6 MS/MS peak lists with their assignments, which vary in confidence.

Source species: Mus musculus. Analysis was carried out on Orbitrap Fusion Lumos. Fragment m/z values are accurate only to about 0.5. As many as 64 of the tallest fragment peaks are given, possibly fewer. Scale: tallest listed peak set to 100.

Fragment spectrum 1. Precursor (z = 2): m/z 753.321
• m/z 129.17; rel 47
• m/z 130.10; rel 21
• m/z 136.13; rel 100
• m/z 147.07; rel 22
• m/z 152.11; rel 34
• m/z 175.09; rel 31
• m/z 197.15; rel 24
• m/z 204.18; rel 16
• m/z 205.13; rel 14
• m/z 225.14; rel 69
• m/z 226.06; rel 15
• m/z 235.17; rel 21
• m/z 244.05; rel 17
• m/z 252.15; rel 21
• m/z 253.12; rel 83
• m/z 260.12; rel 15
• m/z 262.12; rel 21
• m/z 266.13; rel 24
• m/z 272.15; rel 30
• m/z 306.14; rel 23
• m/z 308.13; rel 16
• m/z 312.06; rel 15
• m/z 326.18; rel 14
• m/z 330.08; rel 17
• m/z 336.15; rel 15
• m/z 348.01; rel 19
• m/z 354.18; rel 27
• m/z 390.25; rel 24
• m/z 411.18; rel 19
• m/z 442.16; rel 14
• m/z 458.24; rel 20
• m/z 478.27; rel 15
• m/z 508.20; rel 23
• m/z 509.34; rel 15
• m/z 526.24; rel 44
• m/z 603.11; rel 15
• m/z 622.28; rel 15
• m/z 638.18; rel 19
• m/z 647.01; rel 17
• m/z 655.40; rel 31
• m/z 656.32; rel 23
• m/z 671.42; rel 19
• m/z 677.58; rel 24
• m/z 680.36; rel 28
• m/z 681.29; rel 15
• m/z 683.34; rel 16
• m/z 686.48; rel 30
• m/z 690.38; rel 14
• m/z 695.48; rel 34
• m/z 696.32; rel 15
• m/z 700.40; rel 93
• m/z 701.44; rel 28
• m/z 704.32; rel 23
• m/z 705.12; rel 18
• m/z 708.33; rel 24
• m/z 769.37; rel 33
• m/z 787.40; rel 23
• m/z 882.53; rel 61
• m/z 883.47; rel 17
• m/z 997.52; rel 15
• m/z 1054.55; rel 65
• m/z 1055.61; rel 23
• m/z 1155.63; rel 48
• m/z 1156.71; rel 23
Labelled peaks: none made
Suggested sequence: no confident match

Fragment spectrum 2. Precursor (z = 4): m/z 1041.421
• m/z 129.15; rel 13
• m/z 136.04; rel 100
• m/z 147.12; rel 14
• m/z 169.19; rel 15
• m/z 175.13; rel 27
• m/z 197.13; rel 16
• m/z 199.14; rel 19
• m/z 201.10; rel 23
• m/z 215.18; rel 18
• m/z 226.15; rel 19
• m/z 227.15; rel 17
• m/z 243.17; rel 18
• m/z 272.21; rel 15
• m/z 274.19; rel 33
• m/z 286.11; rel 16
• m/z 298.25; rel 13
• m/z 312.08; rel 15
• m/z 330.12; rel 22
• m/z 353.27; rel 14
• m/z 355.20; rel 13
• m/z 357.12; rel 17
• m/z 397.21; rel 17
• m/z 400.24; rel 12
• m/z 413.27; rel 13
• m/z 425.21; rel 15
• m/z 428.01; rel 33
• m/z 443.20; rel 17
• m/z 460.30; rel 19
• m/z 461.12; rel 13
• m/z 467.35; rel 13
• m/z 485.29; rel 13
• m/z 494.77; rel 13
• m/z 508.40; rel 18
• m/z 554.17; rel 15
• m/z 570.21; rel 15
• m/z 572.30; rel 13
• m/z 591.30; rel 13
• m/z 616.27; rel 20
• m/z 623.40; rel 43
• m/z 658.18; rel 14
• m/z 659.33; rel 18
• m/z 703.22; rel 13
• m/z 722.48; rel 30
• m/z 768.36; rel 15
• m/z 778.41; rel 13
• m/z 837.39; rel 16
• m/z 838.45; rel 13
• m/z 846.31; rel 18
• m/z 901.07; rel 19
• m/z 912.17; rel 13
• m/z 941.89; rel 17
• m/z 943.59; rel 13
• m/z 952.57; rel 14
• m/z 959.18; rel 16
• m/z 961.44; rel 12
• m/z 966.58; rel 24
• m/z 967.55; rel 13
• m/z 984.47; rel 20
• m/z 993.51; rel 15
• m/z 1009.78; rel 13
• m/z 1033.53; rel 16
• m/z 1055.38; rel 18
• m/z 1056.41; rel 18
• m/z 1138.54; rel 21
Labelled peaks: none made
Suggested sequence: not identified

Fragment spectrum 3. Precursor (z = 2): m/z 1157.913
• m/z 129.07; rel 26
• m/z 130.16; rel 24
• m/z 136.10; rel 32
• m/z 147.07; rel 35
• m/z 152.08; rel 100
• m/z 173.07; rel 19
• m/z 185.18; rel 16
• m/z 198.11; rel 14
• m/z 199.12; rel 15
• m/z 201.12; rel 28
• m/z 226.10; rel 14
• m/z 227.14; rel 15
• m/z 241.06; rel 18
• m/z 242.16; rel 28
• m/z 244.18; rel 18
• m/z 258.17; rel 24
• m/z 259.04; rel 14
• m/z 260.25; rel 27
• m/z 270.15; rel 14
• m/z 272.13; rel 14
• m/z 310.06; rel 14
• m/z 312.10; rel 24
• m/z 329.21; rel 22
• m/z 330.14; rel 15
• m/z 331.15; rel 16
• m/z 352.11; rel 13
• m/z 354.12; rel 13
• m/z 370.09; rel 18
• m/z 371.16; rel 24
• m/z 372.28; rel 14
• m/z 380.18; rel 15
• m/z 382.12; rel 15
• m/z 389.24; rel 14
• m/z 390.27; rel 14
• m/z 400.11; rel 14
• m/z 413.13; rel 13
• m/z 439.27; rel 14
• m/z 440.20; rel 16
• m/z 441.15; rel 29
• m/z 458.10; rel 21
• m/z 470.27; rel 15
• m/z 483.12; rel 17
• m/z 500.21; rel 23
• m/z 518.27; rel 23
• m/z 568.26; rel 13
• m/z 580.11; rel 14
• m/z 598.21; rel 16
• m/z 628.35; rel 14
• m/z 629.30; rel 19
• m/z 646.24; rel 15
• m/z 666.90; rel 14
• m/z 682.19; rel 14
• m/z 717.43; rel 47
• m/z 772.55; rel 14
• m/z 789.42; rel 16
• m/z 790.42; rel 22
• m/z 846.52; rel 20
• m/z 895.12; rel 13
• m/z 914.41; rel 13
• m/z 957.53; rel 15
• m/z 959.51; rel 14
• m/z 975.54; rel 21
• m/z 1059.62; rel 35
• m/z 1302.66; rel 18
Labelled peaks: none made
Suggested sequence: none found

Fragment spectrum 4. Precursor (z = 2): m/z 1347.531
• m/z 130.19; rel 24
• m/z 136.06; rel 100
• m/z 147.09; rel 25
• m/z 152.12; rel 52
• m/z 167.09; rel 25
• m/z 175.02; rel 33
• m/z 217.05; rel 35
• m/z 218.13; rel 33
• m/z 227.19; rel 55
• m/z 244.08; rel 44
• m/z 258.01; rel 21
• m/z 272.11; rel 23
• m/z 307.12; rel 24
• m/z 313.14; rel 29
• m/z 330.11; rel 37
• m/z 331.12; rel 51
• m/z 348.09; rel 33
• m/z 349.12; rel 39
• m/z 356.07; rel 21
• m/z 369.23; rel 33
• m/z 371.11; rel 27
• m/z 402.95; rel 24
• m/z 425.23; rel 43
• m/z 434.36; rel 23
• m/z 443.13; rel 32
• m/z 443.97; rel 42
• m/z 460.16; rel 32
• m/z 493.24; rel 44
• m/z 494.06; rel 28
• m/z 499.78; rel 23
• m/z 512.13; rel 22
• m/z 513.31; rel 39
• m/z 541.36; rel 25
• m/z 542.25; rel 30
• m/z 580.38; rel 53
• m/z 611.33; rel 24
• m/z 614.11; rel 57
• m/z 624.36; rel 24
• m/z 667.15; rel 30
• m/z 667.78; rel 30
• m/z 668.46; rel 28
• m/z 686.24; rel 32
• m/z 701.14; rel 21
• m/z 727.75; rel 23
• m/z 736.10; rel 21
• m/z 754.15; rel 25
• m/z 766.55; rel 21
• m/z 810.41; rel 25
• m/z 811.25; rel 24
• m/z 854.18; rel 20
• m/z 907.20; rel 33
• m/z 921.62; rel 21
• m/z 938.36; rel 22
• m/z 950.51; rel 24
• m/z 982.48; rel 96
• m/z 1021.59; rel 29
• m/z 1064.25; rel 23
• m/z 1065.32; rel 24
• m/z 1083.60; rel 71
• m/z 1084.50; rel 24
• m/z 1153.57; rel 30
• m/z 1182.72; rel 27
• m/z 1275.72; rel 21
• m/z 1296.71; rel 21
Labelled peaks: y10 at 982.48, y11 at 1083.60, y6 at 580.38, b3 at 331.12, y5 at 493.24, y3 at 349.12, b2 at 217.05, b4-17 at 443.13, b4 at 460.16, y7 at 667.15, b3-18 at 313.14, y22^2 or y12 at 1182.72, y1 at 147.09, y13 at 1296.71
Suggested sequence: SENESLS[Phospho]PEESENVTGEESSGSMAK, more likely than not, 75%; else SENES[Phospho]LSPEESENVTGEESSGSMAK, less likely, 20%; else SENESLSPEES[Phospho]ENVTGEESSGSMAK, less likely, 5%
The peaks do not settle the modification site.

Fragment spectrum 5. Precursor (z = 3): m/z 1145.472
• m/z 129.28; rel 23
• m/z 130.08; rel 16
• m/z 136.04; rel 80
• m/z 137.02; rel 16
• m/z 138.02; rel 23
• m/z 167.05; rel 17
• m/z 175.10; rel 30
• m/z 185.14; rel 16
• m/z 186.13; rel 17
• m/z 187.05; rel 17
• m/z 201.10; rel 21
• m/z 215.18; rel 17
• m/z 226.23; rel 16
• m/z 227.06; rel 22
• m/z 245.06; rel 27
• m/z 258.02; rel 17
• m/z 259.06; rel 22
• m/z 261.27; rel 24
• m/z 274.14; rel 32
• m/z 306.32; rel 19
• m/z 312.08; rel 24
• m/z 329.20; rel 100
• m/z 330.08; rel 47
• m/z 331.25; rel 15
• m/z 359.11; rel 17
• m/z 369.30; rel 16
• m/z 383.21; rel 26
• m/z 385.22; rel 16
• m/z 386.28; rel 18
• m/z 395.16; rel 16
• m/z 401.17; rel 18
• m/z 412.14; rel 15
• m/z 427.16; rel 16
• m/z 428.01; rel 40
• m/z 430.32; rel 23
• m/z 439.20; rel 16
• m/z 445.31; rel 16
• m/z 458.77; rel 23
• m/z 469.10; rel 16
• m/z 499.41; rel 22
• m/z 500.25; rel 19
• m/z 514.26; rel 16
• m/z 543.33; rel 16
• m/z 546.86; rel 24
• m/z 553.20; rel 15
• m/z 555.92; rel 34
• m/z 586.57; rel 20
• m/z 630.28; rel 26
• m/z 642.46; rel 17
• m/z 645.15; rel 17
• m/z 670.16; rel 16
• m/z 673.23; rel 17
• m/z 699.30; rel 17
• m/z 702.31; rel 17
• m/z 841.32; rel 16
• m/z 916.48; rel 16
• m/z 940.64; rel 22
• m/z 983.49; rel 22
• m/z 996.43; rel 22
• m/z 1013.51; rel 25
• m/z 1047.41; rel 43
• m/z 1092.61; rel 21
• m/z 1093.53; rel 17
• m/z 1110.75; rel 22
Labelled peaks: none made
Suggested sequence: no reliable match

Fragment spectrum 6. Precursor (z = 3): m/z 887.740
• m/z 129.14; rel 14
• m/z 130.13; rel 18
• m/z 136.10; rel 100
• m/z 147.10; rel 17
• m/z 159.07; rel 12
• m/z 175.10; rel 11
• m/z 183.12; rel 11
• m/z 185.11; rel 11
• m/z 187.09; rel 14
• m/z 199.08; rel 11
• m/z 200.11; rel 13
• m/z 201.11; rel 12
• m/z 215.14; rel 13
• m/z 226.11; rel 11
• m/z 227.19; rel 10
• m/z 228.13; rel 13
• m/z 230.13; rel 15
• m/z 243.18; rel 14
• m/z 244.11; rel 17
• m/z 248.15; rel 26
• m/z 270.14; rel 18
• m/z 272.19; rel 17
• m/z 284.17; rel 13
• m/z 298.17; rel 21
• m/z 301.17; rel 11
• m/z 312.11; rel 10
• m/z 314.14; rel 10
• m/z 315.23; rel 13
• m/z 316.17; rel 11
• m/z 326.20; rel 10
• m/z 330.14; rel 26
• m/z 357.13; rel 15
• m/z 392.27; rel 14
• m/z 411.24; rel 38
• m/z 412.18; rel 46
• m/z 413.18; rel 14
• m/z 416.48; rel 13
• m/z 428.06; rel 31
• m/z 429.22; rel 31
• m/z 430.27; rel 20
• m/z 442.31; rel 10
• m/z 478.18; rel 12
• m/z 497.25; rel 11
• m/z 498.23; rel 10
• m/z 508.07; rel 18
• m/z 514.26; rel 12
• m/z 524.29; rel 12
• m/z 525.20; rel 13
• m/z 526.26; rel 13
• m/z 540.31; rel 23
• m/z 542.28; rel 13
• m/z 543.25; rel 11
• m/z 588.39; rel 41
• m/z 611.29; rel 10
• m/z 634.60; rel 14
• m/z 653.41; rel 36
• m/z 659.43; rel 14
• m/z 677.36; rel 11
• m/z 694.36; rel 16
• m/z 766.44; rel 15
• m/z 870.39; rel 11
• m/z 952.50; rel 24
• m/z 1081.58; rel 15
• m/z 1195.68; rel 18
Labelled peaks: Imm-Y at 136.10, b3-17 at 412.18, y3 at 411.24, y5 at 653.41, y2 at 248.15, y8 at 952.50, y4 at 540.31, b2-17 at 298.17, y1-17 at 130.13, y10 at 1195.68, y1 at 147.10, y2-18 at 230.13, y6 at 766.44, y9 at 1081.58, b3-17+i at 413.18, y1-18 at 129.14, b4 at 542.28, b2 at 315.23, Imm-W at 159.07, a4 at 514.26, b4-18 at 524.29, b11^2 at 677.36
Suggested sequence: QWNLTS[Phospho]PSEETLNEGEILEYTK, more likely than not, 75%; else QWNLT[Phospho]SPSEETLNEGEILEYTK, less likely, 10%; else QWNLTSPS[Phospho]EETLNEGEILEYTK, less likely, 10%
The peaks do not settle the modification site.